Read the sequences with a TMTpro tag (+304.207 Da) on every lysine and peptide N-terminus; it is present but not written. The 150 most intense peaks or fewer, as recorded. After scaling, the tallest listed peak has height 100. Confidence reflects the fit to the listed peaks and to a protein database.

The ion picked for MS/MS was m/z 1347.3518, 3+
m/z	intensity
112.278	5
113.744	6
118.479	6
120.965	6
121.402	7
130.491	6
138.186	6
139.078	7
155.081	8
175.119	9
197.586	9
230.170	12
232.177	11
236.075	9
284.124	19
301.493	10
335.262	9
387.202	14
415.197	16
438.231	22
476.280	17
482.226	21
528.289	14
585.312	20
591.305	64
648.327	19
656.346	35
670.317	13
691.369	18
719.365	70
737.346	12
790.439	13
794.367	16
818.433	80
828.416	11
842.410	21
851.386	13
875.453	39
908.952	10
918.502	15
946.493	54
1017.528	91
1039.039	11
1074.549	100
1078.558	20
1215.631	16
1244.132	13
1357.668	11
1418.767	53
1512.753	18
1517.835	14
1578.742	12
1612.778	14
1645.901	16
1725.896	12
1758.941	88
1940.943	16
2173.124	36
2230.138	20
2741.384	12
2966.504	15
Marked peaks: no assignments
Call: no confident match
Measured neutral mass: 4039.034 Da

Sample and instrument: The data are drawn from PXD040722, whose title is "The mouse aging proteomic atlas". Organism of origin: Mus musculus. Sample details: strain: C57BL/6J; genotype: wild type; mixed in run: ages 6, 15, 24 and 30 months. Digestion protease: trypsin. Instrument | Orbitrap Fusion Lumos.